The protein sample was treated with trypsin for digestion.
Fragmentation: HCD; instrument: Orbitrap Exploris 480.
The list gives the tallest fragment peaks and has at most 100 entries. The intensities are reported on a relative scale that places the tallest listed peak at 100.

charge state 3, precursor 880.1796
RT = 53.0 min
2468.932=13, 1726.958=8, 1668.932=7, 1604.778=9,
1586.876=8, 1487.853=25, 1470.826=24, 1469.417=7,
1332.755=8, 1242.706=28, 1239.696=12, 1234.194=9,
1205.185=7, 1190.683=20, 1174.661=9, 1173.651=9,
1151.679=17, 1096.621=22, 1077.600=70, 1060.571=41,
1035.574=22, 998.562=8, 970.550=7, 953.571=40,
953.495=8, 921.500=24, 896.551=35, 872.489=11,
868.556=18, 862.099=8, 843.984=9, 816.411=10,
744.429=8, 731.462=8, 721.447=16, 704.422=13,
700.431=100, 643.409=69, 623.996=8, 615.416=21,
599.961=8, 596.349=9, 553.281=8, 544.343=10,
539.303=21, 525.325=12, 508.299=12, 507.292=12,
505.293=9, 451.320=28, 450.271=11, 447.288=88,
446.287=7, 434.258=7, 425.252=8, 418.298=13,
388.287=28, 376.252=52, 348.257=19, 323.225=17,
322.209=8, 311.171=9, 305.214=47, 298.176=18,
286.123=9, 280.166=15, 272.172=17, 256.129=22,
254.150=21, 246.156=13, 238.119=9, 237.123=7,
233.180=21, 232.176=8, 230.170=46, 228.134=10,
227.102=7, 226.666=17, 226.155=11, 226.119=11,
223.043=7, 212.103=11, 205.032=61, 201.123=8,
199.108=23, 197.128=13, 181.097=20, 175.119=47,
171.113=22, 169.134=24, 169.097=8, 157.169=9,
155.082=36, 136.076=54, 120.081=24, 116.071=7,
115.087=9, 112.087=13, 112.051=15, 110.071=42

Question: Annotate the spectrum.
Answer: 175.12 [y(1) +R]; 272.17 [y(2) +P]; 525.33 [y(4) +PR]; 721.45 [y(6) +PV]; 425.25 [y(8)++ +GA]; 1077.60 [y(10) +PM]; 539.30 [y(10)++]; 1190.68 [y(11) +L]; 1487.85 [y(14) +PTV]; 744.43 [y(14)++]; 998.56 [y(20)++]; 1096.62 [y(22)++ +PV]; 376.25 [b(1) +[TMTpro]-A]; 447.29 [b(2) +A]; 544.34 [b(3) +P]; 643.41 [b(4) +V]; 700.43 [b(5) +G]; 896.55 [b(7) +PV]; 953.57 [b(8) +G]; 1151.68 [b(10) +PT]; 508.30 [y(4)-NH3]; 704.42 [y(6)-NH3]; 1060.57 [y(10)-NH3]; 1173.65 [y(11)-NH3]; 1470.83 [y(14)-NH3]; 1668.93 [y(16)-NH3]; 348.26 [a(1)]; 615.42 [a(4)]; 868.56 [a(7)]; 155.08 [GP internal]; 169.10 [AP internal]; 169.13 [PV-CO internal]; 171.11 [PT-CO internal]; 181.10 [PT-H2O internal]; 197.13 [PV internal]; 199.11 [PT internal]; 201.12 [TV internal]; 226.12 [GAP internal]; 238.12 [GPT-H2O internal]; 254.15 [PVG internal]; 256.13 [GPT internal]; 280.17 [PTV-H2O internal]; 286.12 [PMG internal]; 298.18 [PTV internal]; 311.17 [GPVG internal]; 450.27 [PVGPV internal]; 507.29 [PVGPVG internal]; 553.28 [PMGAPV internal]; 112.09 [Imm-R-NH3]; 305.21 [cleaved tag]; 1174.66 [y(11)-NH3 13C]

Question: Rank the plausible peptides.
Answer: [TMTpro]-AAPVGPVGPTPTVLPMGAPVPRPR
Assignment confidence: confident

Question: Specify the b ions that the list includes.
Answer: b1, b2, b3, b4, b5, b7, b8 and b10.

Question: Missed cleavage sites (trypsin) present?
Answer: The peptide contains none.

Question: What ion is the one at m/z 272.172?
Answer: The peak at m/z 272.172 is y(2): the last 2 residues (PR), charge 1+.